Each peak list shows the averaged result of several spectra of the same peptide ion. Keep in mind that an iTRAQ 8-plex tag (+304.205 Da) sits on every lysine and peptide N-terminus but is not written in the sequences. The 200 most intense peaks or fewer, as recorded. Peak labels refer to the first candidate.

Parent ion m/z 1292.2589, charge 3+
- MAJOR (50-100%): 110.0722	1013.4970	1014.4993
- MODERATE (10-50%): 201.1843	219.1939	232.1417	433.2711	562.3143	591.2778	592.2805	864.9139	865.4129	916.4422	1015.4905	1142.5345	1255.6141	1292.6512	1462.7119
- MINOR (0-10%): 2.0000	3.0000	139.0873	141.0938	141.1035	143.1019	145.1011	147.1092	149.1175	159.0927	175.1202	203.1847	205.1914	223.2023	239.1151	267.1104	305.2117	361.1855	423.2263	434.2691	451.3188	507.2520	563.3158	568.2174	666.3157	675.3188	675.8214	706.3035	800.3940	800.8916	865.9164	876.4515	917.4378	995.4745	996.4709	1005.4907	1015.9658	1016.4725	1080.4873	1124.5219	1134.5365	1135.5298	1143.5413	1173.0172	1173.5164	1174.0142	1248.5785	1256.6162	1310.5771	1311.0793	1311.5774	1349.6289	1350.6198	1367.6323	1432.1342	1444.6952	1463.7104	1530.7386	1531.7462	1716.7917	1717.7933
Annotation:
110.0722 → immonium H
159.0927 → immonium W
175.1202 → y1
232.1417 → y2
239.1151 → int(HE-CO)
267.1104 → int(HE)
305.2117 → tag ion
361.1855 → y3
423.2263 → int(PPLD)
433.2711 → b1
434.2691 → b1 iso1
507.2520 → y9^2
562.3143 → b2
563.3158 → b2 iso1
568.2174 → int(HEWD)
591.2778 → y5
592.2805 → y5 iso1
706.3035 → y6
800.3940 → b10^2
800.8916 → b10^2 iso1
864.9139 → b11^2
865.4129 → b11^2 iso1
865.9164 → b11^2 iso2
876.4515 → b4
916.4422 → y8
917.4378 → y8 iso1
995.4745 → y9-H2O
996.4709 → y9-NH3
1005.4907 → b5
1013.4970 → y9
1014.4993 → y9 iso1
1015.4905 → y9 iso2
1124.5219 → y10-H2O
1134.5365 → b6
1135.5298 → b6 iso1
1142.5345 → y10
1143.5413 → y10 iso1
1173.0172 → b16^2
1173.5164 → b16^2 iso1
1174.0142 → b16^2 iso2
1248.5785 → b7
1255.6141 → y11
1256.6162 → y11 iso1
1310.5771 → b18^2
1311.0793 → b18^2 iso1
1311.5774 → b18^2 iso2
1349.6289 → b8
1350.6198 → b8 iso1
1444.6952 → b9-H2O
1462.7119 → b9
1463.7104 → b9 iso1
1530.7386 → y13
1531.7462 → y13 iso1
1716.7917 → y15
1717.7933 → y15 iso1
Match: QEWQEENTLHEWDEGEFQLEPPLDTEEGR
Probability correct: 99%
Also possible: -
Modifications: only the fixed ones; Intensity explained: 82%; Source protein: Acidic protein MsyB (msyB, P25738); Residues the ladder does not order: W3-Q4, W12-E14, G15-E16, F17-Q18, P22-L23, T25-E26

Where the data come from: In terms of species, the sample is from Escherichia coli. Ion dissociation was performed by HCD.